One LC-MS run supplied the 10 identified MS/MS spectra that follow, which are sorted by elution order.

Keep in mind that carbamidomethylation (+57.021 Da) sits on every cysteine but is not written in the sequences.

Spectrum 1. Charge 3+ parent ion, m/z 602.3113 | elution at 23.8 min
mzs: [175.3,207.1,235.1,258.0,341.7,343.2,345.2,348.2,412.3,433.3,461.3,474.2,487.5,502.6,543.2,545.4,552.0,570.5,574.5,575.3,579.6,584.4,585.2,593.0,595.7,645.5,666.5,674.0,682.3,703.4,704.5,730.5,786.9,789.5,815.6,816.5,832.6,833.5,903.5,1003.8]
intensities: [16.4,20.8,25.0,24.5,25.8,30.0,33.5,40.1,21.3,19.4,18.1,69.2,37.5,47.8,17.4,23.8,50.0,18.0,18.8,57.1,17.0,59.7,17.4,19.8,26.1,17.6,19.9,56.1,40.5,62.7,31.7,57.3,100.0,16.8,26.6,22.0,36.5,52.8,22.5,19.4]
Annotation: y1 175.3, y3 345.2, b4 412.3, y4 474.2, b10 2+ 487.5, b11 2+ 552.0, y5 575.3, b13 2+ 666.5, y6 703.4, y6 13C 704.5, y15 2+ 789.5, y7 832.6, y8 903.5
Interpretation: KVIASAM[Oxidation]ANAEQTEGLR
Assignment confidence: 99%
Formula: C74H129N23O27S
Precursor error: -1.6 ppm
Share of listed intensity explained: 36%
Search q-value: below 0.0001
From protein: Large ribosomal subunit protein uL22 (rplV, U1G9Q9)
Measured neutral mass: 1803.912 Da
Order taken from the database: K1-V2, I3-A4, S5-N9, G15-L16

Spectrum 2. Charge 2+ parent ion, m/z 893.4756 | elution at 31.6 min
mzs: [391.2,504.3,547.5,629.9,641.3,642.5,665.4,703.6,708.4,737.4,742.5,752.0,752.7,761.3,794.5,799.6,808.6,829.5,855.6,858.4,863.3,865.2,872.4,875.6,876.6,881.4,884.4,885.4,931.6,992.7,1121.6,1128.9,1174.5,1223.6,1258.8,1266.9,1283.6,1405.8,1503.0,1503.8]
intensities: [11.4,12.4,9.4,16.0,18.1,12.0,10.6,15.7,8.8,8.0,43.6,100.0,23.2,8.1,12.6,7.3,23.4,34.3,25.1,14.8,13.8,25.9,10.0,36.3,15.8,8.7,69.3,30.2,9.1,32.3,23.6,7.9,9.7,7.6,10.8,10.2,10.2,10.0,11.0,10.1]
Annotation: y3 391.2, y4 504.3, y10 2+ 629.9, y5 641.3, b6 665.4, y11 2+ 703.6, y6 742.5, y12 2+ 752.0, b7 794.5, y13-H2O 2+ 799.6, y13 2+ 808.6, y7 855.6, y14 2+ 858.4, p-H2O 2+ 884.4, b8 931.6, y8 992.7, y9 1121.6, y10 1258.8, y11 1405.8, y12 1503.0, y12 13C 1503.8
Interpretation: AVLPFHEHLTHLSER
Assignment confidence: 99%
Formula: C81H124N24O22
Precursor error: +2.5 ppm
Share of listed intensity explained: 63%
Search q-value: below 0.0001
Measured neutral mass: 1784.937 Da
Order taken from the database: S13-R15

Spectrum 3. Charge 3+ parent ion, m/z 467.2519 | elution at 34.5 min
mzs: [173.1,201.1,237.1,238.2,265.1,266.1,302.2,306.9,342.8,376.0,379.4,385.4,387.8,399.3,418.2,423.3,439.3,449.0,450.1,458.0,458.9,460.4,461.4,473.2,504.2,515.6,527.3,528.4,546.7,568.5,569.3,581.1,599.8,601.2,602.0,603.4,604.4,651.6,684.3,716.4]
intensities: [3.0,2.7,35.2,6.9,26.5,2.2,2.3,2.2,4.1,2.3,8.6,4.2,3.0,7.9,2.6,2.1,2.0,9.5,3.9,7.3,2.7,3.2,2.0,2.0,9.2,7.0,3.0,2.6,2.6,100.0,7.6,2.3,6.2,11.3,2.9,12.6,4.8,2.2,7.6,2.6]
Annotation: b6 2+ 342.8, b7 2+ 399.3, b8 2+ 449.0, y4 504.2, y5 603.4, y5 13C 604.4, b6 684.3, y6 716.4
Interpretation: RWAAQAIVEAER
Assignment confidence: 95%
Formula: C61H98N20O18
Precursor error: -2.1 ppm
Share of listed intensity explained: 18%
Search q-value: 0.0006
From protein: phosphoserine phosphatase (L860_06370, A0A9X5R127)
Measured neutral mass: 1398.734 Da
Order taken from the database: R1-A6, E9-R12

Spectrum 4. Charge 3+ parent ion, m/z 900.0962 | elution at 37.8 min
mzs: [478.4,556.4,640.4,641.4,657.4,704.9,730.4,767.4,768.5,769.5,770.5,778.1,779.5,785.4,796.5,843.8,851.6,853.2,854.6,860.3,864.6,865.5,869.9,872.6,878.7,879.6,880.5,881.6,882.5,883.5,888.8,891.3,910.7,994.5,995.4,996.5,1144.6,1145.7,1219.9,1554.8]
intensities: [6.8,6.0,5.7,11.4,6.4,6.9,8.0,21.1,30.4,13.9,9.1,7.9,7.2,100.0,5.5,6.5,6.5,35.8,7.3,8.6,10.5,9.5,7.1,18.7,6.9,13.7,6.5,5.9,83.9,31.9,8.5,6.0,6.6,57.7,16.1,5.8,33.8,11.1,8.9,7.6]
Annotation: b13-H2O 2+ 704.9, b14 2+ 778.1, y6 779.5, y14 2+ 853.2, b8 879.6, b8 13C 880.5, b9 994.5, b9 13C 995.4, y9 1144.6, y9 13C 1145.7, b21 2+ 1219.9, b14 1554.8
Interpretation: LRGHNEGDDPSFTQPHMYELINK
Assignment confidence: 90%
Formula: C117H176N34O38S
Precursor error: +2.3 ppm
Share of listed intensity explained: 32%
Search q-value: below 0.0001
From protein: Alpha-ketoglutarate decarboxylase (kgd, U1F1W3)
Measured neutral mass: 2697.267 Da
Order taken from the database: L1-D8, P10-Q14, P15-M17, Y18-I21, N22-K23

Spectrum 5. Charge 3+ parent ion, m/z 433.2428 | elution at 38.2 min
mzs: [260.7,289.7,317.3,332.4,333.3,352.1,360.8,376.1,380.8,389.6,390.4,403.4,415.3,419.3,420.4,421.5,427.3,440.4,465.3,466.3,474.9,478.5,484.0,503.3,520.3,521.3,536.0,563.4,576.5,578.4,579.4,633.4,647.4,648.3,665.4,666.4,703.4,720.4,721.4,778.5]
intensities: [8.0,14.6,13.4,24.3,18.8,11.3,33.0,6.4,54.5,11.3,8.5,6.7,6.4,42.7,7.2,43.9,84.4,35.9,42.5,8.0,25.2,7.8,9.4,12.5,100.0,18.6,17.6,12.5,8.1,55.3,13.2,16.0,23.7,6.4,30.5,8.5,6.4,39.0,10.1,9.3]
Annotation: y5 2+ 260.7, b5 2+ 289.7, y6 2+ 317.3, b3 352.1, y7 2+ 360.8, b7-H2O 2+ 380.8, b7 2+ 389.6, y4 419.3, y4 13C 420.4, p-H2O 3+ 427.3, b8 2+ 440.4, b4 465.3, b4 13C 466.3, b9-H2O 2+ 474.9, b9 2+ 484.0, y5-NH3 or b10-H2O 2+ 503.3, y5 520.3, y5 13C 521.3, b11 2+ 576.5, b5 578.4, b5 13C 579.4, y6 633.4, b6-H2O 647.4, b6-H2O 13C 648.3, b6 665.4, b6 13C 666.4, y7-NH3 703.4, y7 720.4, y7 13C 721.4, b7 778.5
Interpretation: HVDLLSITSGQK
Assignment confidence: 99%
Formula: C56H96N16O19
Precursor error: +2.2 ppm
Share of listed intensity explained: 83%
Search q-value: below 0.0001
From protein: Large ribosomal subunit protein bL25 (rplY, U1GE44)
Measured neutral mass: 1296.707 Da
Order taken from the database: H1-D3, G10-Q11

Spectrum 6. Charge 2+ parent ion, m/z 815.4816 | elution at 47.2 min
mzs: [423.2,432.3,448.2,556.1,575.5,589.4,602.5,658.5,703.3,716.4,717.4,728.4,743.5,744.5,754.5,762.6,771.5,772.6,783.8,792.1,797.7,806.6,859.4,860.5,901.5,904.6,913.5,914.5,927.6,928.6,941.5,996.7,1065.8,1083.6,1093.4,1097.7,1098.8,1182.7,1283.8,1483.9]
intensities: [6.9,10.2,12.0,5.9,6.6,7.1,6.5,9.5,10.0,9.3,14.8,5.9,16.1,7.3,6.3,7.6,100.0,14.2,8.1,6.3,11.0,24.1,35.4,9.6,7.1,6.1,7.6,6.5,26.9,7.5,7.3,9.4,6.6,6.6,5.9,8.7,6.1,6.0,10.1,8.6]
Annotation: y4 448.2, b6 658.5, a7 743.5, b7-NH3 754.5, y8 762.6, b7 771.5, b7 13C 772.6, p-H2O 2+ 806.6, y9 859.4, y9 13C 860.5, b10 996.7, b11-H2O 1065.8, b11 1083.6, b12 1182.7, b13 1283.8, b15 1483.9
Interpretation: RTLLSSIPGASVTSIK
Assignment confidence: 99%
Formula: C71H128N20O23
Precursor error: +1.5 ppm
Share of listed intensity explained: 58%
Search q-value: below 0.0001
From protein: DNA-directed RNA polymerase subunit alpha (rpoA, U1ETJ2)
Measured neutral mass: 1628.949 Da
Order taken from the database: R1-S6, G9-A10, S14-I15

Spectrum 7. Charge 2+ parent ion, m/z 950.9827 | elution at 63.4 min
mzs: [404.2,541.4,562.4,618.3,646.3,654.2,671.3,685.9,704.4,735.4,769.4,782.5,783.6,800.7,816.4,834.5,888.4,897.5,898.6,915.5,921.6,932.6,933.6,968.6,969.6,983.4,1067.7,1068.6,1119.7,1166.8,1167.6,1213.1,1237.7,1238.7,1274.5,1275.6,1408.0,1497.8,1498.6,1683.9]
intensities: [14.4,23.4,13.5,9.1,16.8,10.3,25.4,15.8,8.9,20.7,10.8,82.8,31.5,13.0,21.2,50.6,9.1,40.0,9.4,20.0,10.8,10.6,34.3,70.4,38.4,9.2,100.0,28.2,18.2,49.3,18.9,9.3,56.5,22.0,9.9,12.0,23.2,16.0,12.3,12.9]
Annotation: y3 404.2, y4 541.4, b7-H2O 646.3, y14 2+ 704.4, b8 735.4, y7 782.5, y7 13C 783.6, b9-H2O 816.4, b9 834.5, y8 897.5, y8 13C 898.6, b10-H2O 915.5, b10 933.6, y9 968.6, y9 13C 969.6, y10 1067.7, y10 13C 1068.6, b12 1119.7, y11 1166.8, y11 13C 1167.6, y12 1237.7, y12 13C 1238.7, y14 1408.0, b16 1497.8, b16 13C 1498.6, b17 1683.9
Interpretation: GYDSAGLAVVADGALHWAK
Assignment confidence: 99%
Formula: C86H129N23O26
Precursor error: +1.5 ppm
Share of listed intensity explained: 83%
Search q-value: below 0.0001
Measured neutral mass: 1899.951 Da
Order taken from the database: G1-A5, G6-L7, G13-L15, A18-K19

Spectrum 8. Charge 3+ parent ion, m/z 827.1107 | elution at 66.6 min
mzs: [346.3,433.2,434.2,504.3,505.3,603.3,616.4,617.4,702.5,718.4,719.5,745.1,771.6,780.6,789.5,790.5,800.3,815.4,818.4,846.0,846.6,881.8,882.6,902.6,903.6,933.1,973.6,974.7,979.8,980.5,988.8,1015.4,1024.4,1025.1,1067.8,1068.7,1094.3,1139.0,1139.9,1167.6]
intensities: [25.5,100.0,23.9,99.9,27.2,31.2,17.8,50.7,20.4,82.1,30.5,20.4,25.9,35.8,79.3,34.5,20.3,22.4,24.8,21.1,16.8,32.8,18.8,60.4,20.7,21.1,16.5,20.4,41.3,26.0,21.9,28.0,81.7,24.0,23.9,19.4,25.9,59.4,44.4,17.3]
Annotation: y4 346.3, y5 433.2, y5 13C 434.2, y6 504.3, y6 13C 505.3, y7 617.4, y8 718.4, y8 13C 719.5, b15-H2O 2+ 745.1, b16-H2O 2+ 780.6, y9 789.5, y9 13C 790.5, b8 818.4, b17 2+ 846.0, b18 2+ 881.8, y10 902.6, y10 13C 903.6, y11 973.6, b20 2+ 988.8, b21 2+ 1024.4, b22 2+ 1067.8, b23-H2O 2+ 1094.3, b24 2+ 1139.0, b25 2+ 1167.6
Interpretation: RGVDGVYANSIVSSTALATLASAAGK
Assignment confidence: 90%
Formula: C106H179N31O37
Precursor error: +1.0 ppm
Share of listed intensity explained: 72%
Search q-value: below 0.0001
Measured neutral mass: 2478.310 Da
Order taken from the database: R1-A8, N9-T15

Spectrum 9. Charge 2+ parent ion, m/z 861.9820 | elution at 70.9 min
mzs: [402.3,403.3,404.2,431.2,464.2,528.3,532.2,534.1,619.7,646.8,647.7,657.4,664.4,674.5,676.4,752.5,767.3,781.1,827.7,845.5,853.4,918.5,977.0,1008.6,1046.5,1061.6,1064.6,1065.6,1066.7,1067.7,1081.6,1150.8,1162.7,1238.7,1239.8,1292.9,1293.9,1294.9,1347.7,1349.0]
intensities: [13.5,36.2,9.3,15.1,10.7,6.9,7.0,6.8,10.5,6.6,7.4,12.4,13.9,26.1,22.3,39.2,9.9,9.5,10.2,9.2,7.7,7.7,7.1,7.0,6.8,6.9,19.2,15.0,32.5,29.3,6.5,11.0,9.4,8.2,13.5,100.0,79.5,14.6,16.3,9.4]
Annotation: y4 402.3, a4 403.3, b4 431.2, b5 528.3, y10 2+ 534.1, y12 2+ 646.8, b6 657.4, y10 1066.7, y12 1292.9, y12 13C 1293.9
Interpretation: YGPLPEPVQNLLGVAR
Assignment confidence: 90%
Formula: C79H127N21O22
Precursor error: +1.7 ppm
Share of listed intensity explained: 45%
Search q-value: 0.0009
Measured neutral mass: 1721.949 Da
Order taken from the database: Y1-L4, P7-L12, G13-R16

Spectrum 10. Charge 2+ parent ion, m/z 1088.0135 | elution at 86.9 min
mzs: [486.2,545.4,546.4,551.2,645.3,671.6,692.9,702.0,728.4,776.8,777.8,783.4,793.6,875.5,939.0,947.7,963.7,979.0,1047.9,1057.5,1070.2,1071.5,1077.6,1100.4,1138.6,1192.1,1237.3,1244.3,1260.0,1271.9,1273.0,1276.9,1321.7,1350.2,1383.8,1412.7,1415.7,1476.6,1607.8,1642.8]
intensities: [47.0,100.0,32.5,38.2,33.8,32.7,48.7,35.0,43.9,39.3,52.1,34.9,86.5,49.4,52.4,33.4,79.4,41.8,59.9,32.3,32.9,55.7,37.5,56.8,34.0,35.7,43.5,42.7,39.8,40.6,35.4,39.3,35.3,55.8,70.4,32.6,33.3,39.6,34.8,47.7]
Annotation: y5 545.4, y5 13C 546.4, y7 or b8 793.6, y10 1138.6
Interpretation: VTVAYSGDEDDTETFLLGSR
Assignment confidence: 90%
Formula: C93H143N23O37
Precursor error: +5.0 ppm
Share of listed intensity explained: 14%
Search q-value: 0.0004
From protein: Transcription elongation factor GreA (greA, U1F9G1)
Measured neutral mass: 2174.012 Da
Order taken from the database: V1-D10, D11-F15, L16-R20

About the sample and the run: Biological source: Cutibacterium granulosum DSM 20700. The proteins were cleaved with trypsin. The peptide ions were fragmented by CID; the mass spectrometer was Orbitrap Fusion Lumos. Fragment masses are of low resolution, good to about 0.5 m/z.